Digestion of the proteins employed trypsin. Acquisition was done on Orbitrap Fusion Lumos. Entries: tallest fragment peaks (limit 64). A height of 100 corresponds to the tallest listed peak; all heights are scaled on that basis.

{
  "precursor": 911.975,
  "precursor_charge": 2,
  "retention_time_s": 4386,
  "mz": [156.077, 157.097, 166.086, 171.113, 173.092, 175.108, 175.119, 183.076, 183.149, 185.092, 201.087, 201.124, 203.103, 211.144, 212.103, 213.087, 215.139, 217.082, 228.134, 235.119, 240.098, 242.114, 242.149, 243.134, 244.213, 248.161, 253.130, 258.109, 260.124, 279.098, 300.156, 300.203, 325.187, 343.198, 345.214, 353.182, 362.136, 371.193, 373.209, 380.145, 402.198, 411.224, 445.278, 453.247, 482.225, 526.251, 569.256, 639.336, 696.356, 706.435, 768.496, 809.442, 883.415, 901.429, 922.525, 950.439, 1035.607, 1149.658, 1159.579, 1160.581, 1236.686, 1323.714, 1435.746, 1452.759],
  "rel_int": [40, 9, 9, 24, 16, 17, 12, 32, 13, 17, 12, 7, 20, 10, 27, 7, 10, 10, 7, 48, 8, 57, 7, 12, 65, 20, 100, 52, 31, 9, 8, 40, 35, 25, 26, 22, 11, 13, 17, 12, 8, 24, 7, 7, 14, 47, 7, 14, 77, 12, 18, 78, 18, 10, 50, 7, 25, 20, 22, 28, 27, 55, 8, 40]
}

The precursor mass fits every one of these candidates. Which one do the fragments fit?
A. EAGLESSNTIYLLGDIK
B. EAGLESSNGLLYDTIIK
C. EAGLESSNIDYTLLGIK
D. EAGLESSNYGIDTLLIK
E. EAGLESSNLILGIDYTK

The answer is E. The matched b and y ions number 8 for A, 8 for B, 10 for C, 8 for D and 16 for E.

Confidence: 99%
Fragment annotation:
- y7, 809.442
- y6, 696.356
- y12, 1323.714
- b3, 258.109
- y8, 922.525
- y4, 526.251
- y13, 1452.759
- b2-H2O, 183.076
- y11, 1236.686
- y9, 1035.607
- a4, 343.198
- int. GL, 171.113
- y3, 411.224
- b4-H2O, 353.182
- y2, 248.161
- y10, 1149.658
- b9-H2O, 883.415
- a2, 173.092
- b5-H2O, 482.225
- y5, 639.336
- b4, 371.193
- int. DYT, 380.145
- int. LE, 243.134
- b2, 201.087
- int. DYT-H2O, 362.136
- int. LE-CO, 215.139
- int. ES, 217.082
- b9, 901.429
- int. DY, 279.098
- int. SSNL, 402.198
- int. GLE, 300.156
- b3-H2O, 240.098
- int. AGL, 242.149
- int. NL, 228.134
- b6-H2O, 569.256